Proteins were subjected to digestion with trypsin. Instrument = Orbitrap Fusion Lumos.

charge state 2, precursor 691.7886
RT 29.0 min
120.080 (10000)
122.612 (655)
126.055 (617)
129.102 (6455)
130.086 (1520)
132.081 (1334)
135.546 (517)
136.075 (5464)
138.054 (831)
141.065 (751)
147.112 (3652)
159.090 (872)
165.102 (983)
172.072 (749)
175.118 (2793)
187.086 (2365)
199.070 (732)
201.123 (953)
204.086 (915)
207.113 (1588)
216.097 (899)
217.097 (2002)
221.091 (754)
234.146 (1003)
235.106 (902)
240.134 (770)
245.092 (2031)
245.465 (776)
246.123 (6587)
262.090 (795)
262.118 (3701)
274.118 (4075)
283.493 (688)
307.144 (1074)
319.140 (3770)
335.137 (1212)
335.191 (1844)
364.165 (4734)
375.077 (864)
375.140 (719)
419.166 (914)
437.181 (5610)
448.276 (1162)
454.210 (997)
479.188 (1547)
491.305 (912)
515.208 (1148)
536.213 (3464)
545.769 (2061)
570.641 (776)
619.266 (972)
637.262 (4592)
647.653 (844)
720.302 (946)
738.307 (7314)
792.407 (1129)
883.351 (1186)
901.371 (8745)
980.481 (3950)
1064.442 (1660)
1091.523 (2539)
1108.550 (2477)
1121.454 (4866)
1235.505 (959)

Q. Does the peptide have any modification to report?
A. Yes, it has carbamidomethylation on C11.

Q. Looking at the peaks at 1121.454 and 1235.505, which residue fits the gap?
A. The two peaks differ by 114.051; this matches asparagine (N), residue mass 114.043.

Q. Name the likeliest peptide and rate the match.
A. FNGYYTTGDGC(+57.02)K
How sure: 99%

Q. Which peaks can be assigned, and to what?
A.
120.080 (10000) F immonium
122.612 (655) unassigned
126.055 (617) unassigned
129.102 (6455) y1-H2O
130.086 (1520) y1-NH3
132.081 (1334) unassigned
135.546 (517) unassigned
136.075 (5464) Y immonium
138.054 (831) unassigned
141.065 (751) unassigned
147.112 (3652) y1
159.090 (872) unassigned
165.102 (983) unassigned
172.072 (749) int. NG
175.118 (2793) unassigned
187.086 (2365) unassigned
199.070 (732) unassigned
201.123 (953) unassigned
204.086 (915) unassigned
207.113 (1588) unassigned
216.097 (899) unassigned
217.097 (2002) unassigned
221.091 (754) int. GY
234.146 (1003) unassigned
235.106 (902) unassigned
240.134 (770) unassigned
245.092 (2031) b2-NH3
245.465 (776) unassigned
246.123 (6587) unassigned
262.090 (795) unassigned
262.118 (3701) b2
274.118 (4075) unassigned
283.493 (688) unassigned
307.144 (1074) y2
319.140 (3770) b3
335.137 (1212) int. NGY
335.191 (1844) unassigned
364.165 (4734) y3
375.077 (864) unassigned
375.140 (719) unassigned
419.166 (914) unassigned
437.181 (5610) unassigned
448.276 (1162) unassigned
454.210 (997) unassigned
479.188 (1547) y4
491.305 (912) unassigned
515.208 (1148) unassigned
536.213 (3464) y5
545.769 (2061) unassigned
570.641 (776) unassigned
619.266 (972) unassigned
637.262 (4592) y6
647.653 (844) unassigned
720.302 (946) y7-H2O
738.307 (7314) y7
792.407 (1129) unassigned
883.351 (1186) y8-H2O
901.371 (8745) y8
980.481 (3950) unassigned
1064.442 (1660) y9
1091.523 (2539) unassigned
1108.550 (2477) unassigned
1121.454 (4866) y10
1235.505 (959) y11

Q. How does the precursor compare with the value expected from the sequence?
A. The m/z should be 691.7877 in theory, so the error is +1.3 ppm.